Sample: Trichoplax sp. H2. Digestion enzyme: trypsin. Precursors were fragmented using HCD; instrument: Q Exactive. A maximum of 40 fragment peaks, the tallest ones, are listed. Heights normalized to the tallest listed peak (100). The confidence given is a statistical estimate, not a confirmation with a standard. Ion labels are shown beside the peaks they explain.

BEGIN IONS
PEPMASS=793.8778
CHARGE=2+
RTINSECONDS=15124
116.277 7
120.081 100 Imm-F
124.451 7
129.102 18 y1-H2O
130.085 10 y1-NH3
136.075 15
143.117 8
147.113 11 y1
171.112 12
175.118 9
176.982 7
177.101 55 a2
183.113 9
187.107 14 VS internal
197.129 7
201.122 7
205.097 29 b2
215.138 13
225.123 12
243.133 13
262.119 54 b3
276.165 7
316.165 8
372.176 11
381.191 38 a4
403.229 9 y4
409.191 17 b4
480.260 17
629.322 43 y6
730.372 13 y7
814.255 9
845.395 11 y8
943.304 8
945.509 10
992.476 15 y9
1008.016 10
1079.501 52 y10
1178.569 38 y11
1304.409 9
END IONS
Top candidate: GFGFVSFDTPEGAQK - confident
Modified residues: none; Chemical formula: C73H103N17O23; Calculated mass: 1585.7413 Da; Error: -0.1 ppm; Intensity explained: 71%; Cleavages seen: 10 of 14; Precursor neutral mass: 1585.741 Da